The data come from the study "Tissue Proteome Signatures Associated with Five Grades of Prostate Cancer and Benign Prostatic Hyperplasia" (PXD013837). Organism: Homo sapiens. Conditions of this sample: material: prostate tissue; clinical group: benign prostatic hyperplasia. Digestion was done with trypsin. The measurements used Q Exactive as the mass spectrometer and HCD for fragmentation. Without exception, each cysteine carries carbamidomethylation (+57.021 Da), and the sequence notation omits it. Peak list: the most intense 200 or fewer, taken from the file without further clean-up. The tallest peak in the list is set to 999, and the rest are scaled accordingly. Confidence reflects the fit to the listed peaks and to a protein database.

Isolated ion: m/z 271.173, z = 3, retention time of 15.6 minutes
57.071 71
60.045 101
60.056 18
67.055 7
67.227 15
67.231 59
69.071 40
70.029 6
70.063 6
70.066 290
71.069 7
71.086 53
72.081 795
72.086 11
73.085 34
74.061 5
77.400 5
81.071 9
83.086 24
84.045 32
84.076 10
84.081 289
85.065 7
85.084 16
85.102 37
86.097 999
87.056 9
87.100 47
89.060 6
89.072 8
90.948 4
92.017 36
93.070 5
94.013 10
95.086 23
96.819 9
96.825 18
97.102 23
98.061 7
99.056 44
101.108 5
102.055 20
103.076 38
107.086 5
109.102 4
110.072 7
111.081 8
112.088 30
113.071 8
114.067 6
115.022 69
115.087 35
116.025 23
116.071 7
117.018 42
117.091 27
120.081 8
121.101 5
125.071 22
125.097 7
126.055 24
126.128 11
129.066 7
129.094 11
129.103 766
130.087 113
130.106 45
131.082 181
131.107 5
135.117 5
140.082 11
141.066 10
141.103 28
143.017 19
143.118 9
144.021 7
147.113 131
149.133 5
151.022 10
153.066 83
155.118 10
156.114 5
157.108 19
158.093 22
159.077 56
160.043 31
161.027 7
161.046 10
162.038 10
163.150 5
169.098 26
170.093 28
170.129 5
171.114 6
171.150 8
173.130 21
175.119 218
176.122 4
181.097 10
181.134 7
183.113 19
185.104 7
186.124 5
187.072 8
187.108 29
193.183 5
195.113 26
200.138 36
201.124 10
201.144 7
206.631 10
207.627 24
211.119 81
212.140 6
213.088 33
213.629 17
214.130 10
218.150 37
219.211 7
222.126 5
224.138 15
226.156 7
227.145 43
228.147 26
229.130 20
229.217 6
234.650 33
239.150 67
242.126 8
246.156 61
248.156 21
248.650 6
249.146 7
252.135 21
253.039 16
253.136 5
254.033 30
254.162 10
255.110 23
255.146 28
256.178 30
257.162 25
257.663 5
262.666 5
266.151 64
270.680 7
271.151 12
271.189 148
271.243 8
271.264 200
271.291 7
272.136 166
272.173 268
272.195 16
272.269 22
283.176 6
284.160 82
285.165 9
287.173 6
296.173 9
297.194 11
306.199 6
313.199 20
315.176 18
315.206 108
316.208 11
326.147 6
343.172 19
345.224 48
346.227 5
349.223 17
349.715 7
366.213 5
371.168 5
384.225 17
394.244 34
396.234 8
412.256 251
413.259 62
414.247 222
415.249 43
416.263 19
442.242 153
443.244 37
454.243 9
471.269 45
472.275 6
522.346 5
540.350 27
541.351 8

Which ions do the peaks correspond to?
60.045 imm. S, 70.066 imm. P, 71.069 imm. P iso1, 74.061 y1 2+, 84.081 imm. K-NH3, 85.084 imm. K-NH3 iso1, 86.097 imm. L/I, 87.100 imm. L/I iso1, 101.108 imm. K, 129.103 y1-H2O, 130.087 y1-NH3, 130.106 y1-H2O iso1, 147.113 y1, 173.130 a2, 183.113 b2-H2O, 200.138 y2-H2O, 201.124 b2, 201.144 y2-H2O iso1, 206.631 y4 2+, 218.150 y2, 266.151 PPA internal, 287.173 SAK internal, 297.194 y3-H2O, 306.199 y6 2+, 315.206 y3, 316.208 y3 iso1, 349.715 y7 2+, 384.225 SAKP internal, 394.244 y4-H2O, 412.256 y4, 413.259 y4 iso1, 540.350 y5, 541.351 y5 iso1

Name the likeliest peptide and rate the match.
#1 LSAKPPAK: 99%

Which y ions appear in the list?
y1, y2, y3, y4, y5, y6 and y7.

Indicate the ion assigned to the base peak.
Identity of m/z 86.097: imm. L/I - the immonium ion of leucine or isoleucine.

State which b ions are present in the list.
b2.